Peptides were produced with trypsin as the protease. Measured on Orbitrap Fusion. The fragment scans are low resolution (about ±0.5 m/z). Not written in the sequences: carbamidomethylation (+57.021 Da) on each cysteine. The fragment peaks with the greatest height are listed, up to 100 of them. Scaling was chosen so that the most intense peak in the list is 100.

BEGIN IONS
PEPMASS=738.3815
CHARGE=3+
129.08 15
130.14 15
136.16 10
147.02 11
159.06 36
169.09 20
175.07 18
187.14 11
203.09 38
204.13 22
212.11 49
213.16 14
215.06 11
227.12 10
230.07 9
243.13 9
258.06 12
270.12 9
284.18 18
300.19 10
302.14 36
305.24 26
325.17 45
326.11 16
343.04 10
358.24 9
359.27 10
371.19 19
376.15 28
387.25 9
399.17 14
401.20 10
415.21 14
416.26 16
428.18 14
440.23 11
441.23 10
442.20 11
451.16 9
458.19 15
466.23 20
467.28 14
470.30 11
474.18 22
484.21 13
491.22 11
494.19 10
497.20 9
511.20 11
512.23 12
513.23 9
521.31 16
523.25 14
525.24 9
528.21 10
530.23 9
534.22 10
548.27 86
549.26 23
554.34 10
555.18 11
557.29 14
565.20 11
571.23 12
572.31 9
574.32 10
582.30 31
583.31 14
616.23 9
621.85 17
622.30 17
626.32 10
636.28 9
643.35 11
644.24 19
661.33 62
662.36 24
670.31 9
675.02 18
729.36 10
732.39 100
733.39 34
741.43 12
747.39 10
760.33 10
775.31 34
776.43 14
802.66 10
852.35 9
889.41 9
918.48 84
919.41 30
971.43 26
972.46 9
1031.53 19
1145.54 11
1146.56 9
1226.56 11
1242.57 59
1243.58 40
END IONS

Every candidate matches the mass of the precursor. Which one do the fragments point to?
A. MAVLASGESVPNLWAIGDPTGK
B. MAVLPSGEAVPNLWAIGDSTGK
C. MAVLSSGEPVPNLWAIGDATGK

C - MAVLSSGEPVPNLWAIGDATGK. b and y ions matched in the spectrum: 7 for A, 8 for B and 18 for C.

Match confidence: 0.99
Identified fragments: 129.08 (y1-H2O), 147.02 (y1), 159.06 (imm W), 175.07 (a2), 187.14 (y2-NH3), 203.09 (b2), 204.13 (y2), 284.18 (b3-H2O), 302.14 (b3), 305.24 (y3), 358.24 (y4-H2O), 376.15 (y4), 387.25 (a4), 415.21 (b4), 484.21 (b5-H2O), 491.22 (y5), 530.23 (y6-H2O), 548.27 (y6), 549.26 (y6 isotope), 621.85 (y12 2+), 643.35 (y7-H2O), 661.33 (y7), 662.36 (y7 isotope), 732.39 (y8), 733.39 (y8 isotope), 741.43 (b14 2+), 747.39 (a8), 775.31 (b8), 776.43 (b8 isotope), 918.48 (y9), 971.43 (b10), 972.46 (b10 isotope), 1031.53 (y10), 1145.54 (y11), 1146.56 (y11 isotope), 1242.57 (y12), 1243.58 (y12 isotope)